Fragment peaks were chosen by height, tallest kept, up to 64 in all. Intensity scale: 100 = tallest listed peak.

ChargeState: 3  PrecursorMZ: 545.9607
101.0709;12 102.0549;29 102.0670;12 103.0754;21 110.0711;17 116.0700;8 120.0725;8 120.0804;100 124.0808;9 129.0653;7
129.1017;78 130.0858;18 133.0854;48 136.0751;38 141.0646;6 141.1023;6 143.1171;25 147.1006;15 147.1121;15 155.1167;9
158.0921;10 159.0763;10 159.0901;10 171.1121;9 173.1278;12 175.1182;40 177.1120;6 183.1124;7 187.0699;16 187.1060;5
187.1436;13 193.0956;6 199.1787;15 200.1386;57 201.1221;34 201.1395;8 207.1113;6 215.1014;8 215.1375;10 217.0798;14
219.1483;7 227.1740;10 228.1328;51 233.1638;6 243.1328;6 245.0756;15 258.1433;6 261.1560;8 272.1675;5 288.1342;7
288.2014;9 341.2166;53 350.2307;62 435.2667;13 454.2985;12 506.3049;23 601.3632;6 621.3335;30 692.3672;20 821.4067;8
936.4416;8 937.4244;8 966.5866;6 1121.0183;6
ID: [Carbamidomethyl]-GLLLFVDEADAFLR
Estimated confidence: 0.75
Next best: none
Peak annotations:
101.0709;12(n/a) 102.0549;29(imm. E) 102.0670;12(n/a) 103.0754;21(n/a) 110.0711;17(n/a) 116.0700;8(n/a) 120.0725;8(n/a) 120.0804;100(imm. F) 124.0808;9(n/a) 129.0653;7(n/a)
129.1017;78(n/a) 130.0858;18(n/a) 133.0854;48(n/a) 136.0751;38(n/a) 141.0646;6(n/a) 141.1023;6(n/a) 143.1171;25(n/a) 147.1006;15(n/a) 147.1121;15(n/a) 155.1167;9(n/a)
158.0921;10(y1-NH3) 159.0763;10(n/a) 159.0901;10(n/a) 171.1121;9(n/a) 173.1278;12(n/a) 175.1182;40(y1) 177.1120;6(n/a) 183.1124;7(n/a) 187.0699;16(n/a) 187.1060;5(n/a)
187.1436;13(n/a) 193.0956;6(n/a) 199.1787;15(n/a) 200.1386;57(a2) 201.1221;34(n/a) 201.1395;8(a2 M+1) 207.1113;6(n/a) 215.1014;8(n/a) 215.1375;10(n/a) 217.0798;14(n/a)
219.1483;7(n/a) 227.1740;10(n/a) 228.1328;51(b2) 233.1638;6(n/a) 243.1328;6(n/a) 245.0756;15(n/a) 258.1433;6(n/a) 261.1560;8(n/a) 272.1675;5(n/a) 288.1342;7(n/a)
288.2014;9(y2) 341.2166;53(b3) 350.2307;62(n/a) 435.2667;13(y3) 454.2985;12(b4) 506.3049;23(y4) 601.3632;6(b5) 621.3335;30(y5) 692.3672;20(y6) 821.4067;8(y7)
936.4416;8(y8) 937.4244;8(n/a) 966.5866;6(n/a) 1121.0183;6(n/a)

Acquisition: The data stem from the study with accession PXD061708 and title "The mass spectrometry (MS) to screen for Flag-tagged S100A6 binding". Sample: Homo sapiens. Conditions of this sample: strain: HEK-293T; material: cell lysate; treatment: anti-Flag pull-down of Flag-S100A6; genotype: overexpression of Flag-S100A6; extract: anti-Flag immunoprecipitate, SDS-PAGE gel band. Protein cleavage by trypsin. Fragmentation by HCD; spectra measured on Q Exactive.